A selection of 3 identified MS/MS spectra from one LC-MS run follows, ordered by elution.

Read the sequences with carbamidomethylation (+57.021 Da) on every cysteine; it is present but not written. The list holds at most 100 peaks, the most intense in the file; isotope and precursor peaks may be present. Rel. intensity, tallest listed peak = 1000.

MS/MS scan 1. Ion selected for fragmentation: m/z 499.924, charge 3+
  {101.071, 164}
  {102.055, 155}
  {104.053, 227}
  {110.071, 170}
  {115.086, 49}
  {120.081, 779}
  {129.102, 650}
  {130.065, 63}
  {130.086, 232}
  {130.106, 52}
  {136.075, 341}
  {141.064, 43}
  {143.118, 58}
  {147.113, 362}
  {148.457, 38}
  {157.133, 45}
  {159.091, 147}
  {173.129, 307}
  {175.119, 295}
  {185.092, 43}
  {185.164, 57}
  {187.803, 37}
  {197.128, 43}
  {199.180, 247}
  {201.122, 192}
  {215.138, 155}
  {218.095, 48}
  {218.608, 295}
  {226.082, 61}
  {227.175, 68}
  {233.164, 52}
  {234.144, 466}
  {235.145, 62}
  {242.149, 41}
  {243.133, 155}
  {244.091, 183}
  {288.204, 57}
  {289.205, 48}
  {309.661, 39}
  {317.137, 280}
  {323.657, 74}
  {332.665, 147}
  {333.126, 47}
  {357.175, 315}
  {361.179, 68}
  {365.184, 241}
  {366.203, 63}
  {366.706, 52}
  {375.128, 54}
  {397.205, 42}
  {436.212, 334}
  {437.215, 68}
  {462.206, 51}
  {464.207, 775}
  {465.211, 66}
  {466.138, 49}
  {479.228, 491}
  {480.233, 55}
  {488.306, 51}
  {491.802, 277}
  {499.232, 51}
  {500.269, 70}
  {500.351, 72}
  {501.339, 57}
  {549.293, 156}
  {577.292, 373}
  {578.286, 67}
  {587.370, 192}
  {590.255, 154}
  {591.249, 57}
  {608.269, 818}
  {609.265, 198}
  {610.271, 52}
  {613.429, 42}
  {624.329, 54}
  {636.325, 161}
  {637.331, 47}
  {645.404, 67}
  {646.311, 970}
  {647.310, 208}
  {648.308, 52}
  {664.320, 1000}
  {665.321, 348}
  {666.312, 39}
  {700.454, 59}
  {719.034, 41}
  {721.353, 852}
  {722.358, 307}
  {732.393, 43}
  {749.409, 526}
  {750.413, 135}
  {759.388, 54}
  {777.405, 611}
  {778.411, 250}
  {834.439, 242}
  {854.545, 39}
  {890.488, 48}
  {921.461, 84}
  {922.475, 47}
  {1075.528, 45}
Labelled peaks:
147.113: y1+
234.144: y2+
365.184: y3+
479.228: y4+
608.269: y5+
721.353: y6+
361.179: y6++
834.439: y7+
921.461: y8+
317.137: b2+
464.207: b3+
577.292: b4+
664.320: b5+
332.665: b5++
777.405: b6+
890.488: b7+
129.102: y1-H2O+
130.086: y1-NH3+
590.255: y5-H2O+
591.249: y5-NH3+
646.311: b5-H2O+
323.657: b5-H2O++
759.388: b6-H2O+
436.212: a3+
549.293: a4+
636.325: a5+
749.409: a6+
173.129: int LS-CO
199.180: int LL-CO
201.122: int LS
215.138: int LE-CO
226.082: int EN-H2O
227.175: int LL
243.133: int LE
244.091: int EN
357.175: int LEN
102.055: imm(E)
104.053: imm(M)
120.081: imm(F)
130.106: y1-H2O+ isotope
437.215: a3+ isotope
465.211: b3+ isotope
480.233: y4+ isotope
637.331: a5+ isotope
647.310: b5-H2O+ isotope
648.308: b5-H2O+ 2nd isotope
665.321: b5+ isotope
722.358: y6+ isotope
750.413: a6+ isotope
778.411: b6+ isotope
Best hit: RCFLSLLENMSK
Estimated confidence: high
Alternative assignments: none in contention
Cleavages seen: 10 of 11; Residues the ladder does not order: R1-C2

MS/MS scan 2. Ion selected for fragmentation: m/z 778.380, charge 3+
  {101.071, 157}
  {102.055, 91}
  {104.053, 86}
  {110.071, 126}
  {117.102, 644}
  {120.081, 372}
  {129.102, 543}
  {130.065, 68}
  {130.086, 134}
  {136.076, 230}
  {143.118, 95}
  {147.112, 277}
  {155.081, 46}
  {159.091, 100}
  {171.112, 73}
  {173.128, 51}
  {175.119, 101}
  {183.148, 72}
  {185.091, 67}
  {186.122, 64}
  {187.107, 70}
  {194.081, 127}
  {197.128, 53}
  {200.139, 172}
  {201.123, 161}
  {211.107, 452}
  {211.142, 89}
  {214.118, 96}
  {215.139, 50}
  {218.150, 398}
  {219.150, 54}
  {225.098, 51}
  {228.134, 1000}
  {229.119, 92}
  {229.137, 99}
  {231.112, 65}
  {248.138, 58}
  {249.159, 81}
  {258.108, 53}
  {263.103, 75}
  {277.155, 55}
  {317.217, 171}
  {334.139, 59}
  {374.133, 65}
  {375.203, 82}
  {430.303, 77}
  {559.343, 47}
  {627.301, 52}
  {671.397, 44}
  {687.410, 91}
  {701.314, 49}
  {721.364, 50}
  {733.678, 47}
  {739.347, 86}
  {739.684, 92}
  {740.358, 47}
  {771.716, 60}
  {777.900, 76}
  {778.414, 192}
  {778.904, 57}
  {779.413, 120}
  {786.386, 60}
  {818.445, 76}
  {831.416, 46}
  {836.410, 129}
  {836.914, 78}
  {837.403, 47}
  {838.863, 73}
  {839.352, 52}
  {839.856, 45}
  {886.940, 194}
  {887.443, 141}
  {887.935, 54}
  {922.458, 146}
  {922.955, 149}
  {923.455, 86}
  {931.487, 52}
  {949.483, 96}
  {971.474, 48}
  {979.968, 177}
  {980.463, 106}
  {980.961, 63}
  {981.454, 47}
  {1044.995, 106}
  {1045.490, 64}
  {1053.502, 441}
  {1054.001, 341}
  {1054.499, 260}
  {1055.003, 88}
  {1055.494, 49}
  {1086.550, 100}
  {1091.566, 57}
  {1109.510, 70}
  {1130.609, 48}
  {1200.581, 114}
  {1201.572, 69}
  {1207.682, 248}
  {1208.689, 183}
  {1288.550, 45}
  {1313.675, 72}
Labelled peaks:
147.112: y1+
218.150: y2+
317.217: y3+
430.303: y4+
559.343: y5+
687.410: y6+
818.445: y7+
949.483: y8+
1086.550: y9+
1200.581: y10+
1313.675: y11+
721.364: y12++
836.410: y14++
886.940: y15++
922.458: y16++
979.968: y17++
1053.502: y18++
228.134: b2+
375.203: b3+
129.102: y1-H2O+
130.086: y1-NH3+
201.123: y2-NH3+
1044.995: y18-NH3++
211.107: b2-NH3+
200.139: a2+
143.118: int VA-CO
171.112: int VA
258.108: int EQ
263.103: int FD
334.139: int FDA
101.071: imm(Q)
102.055: imm(E)
104.053: imm(M)
110.071: imm(H)
120.081: imm(F)
219.150: y2+ isotope
229.137: b2+ isotope
836.914: y14++ isotope
887.443: y15++ isotope
922.955: y16++ isotope
923.455: y16++ 2nd isotope
980.463: y17++ isotope
980.961: y17++ 2nd isotope
981.454: y17++ 3rd isotope
1045.490: y18-NH3++ isotope
1054.001: y18++ isotope
1054.499: y18++ 2nd isotope
1055.003: y18++ 3rd isotope
Best hit: VQFDATTEQLNHMMQELVAK
Estimated confidence: high
Alternative assignments: none in contention
Cleavages seen: 17 of 19; Protein: Glutamine-rich protein 2 (QRICH2, Q9H0J4); Residues the ladder does not order: V1-Q2, T7-E8

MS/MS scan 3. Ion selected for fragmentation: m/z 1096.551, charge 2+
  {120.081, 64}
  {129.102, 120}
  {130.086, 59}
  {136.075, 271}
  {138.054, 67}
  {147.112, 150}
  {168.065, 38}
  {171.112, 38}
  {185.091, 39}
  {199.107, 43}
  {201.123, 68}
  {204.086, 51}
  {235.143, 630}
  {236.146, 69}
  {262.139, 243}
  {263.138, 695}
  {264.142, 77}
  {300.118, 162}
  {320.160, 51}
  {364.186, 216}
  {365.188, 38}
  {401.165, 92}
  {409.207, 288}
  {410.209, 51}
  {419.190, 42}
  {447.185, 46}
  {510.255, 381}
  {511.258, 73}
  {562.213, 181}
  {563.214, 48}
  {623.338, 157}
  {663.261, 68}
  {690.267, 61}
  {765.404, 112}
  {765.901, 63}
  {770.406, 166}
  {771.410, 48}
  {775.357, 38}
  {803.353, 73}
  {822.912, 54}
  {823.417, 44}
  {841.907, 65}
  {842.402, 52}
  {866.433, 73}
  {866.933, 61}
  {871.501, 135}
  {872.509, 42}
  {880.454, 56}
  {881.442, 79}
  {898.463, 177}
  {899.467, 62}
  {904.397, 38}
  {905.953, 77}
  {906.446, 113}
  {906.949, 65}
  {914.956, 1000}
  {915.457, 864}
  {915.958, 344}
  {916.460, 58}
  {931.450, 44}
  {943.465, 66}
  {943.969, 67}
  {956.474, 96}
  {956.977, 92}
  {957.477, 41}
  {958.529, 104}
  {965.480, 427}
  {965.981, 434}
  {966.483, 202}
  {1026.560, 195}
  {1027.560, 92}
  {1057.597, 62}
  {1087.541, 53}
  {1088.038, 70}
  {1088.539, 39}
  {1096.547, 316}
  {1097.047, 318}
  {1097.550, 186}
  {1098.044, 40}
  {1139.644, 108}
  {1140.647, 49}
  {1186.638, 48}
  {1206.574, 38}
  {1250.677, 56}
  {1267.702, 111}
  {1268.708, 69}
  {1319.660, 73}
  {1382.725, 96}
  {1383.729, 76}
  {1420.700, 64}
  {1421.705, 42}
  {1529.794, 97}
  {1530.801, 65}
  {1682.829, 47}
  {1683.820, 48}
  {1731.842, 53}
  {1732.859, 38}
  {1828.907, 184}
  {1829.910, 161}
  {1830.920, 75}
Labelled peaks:
147.112: y1+
262.139: y2+
409.207: y3+
510.255: y4+
623.338: y5+
770.406: y6+
898.463: y7+
1026.560: y8+
1139.644: y9+
1267.702: y10+
1382.725: y11+
1529.794: y12+
765.404: y12++
822.912: y13++
1731.842: y14+
866.433: y14++
1828.907: y15+
914.956: y15++
965.480: y16++
263.138: b2+
364.186: b3+
1682.829: b14+
129.102: y1-H2O+
130.086: y1-NH3+
880.454: y7-H2O+
881.442: y7-NH3+
1250.677: y10-NH3+
905.953: y15-H2O++
906.446: y15-NH3++
956.474: y16-H2O++
235.143: a2+
1087.541: precursor-H2O++
1096.547: precursor++
171.112: int TP-CO
185.091: int PS
199.107: int TP
201.123: int VT
300.118: int PSD
401.165: int TPSD
447.185: int PSDF
562.213: int PSDFD
690.267: int PSDFDQ
120.081: imm(F)
136.075: imm(Y)
236.146: a2+ isotope
264.142: b2+ isotope
365.188: b3+ isotope
410.209: y3+ isotope
511.258: y4+ isotope
563.214: int PSDFD isotope
765.901: y12++ isotope
771.410: y6+ isotope
823.417: y13++ isotope
866.933: y14++ isotope
899.467: y7+ isotope
906.949: y15-NH3++ isotope
915.457: y15++ isotope
915.958: y15++ 2nd isotope
916.460: y15++ 3rd isotope
956.977: y16-H2O++ isotope
957.477: y16-H2O++ 2nd isotope
965.981: y16++ isotope
966.483: y16++ 2nd isotope
1027.560: y8+ isotope
1088.038: precursor-H2O++ isotope
1088.539: precursor-H2O++ 2nd isotope
1097.047: precursor++ isotope
1097.550: precursor++ 2nd isotope
1098.044: precursor++ 3rd isotope
1140.647: y9+ isotope
1268.708: y10+ isotope
1383.729: y11+ isotope
1530.801: y12+ isotope
1683.820: b14+ isotope
1732.859: y14+ isotope
1829.910: y15+ isotope
1830.920: y15+ 2nd isotope
Best hit: YVTPSDFDQLKQFLTFDK
Estimated confidence: high
Alternative assignments: none in contention
Cleavages seen: 16 of 17; Protein: EF-hand domain-containing protein 1 (EFHC1, Q5JVL4); Residues the ladder does not order: Y1-V2
Likely also present: VQDNGCLIACGSQLGTTTLLEVSPGLSTLQR (3+), giving y8+ 871.501, y9+ 958.529, y10+ 1057.597, y11+ 1186.638

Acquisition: Organism of origin: Homo sapiens. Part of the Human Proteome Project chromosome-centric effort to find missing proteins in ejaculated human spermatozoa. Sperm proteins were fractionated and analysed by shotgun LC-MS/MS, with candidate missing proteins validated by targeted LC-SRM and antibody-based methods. Sample details: material: ejaculated spermatozoa. Peptides were generated by digestion with trypsin. Tandem mass spectra were obtained by HCD.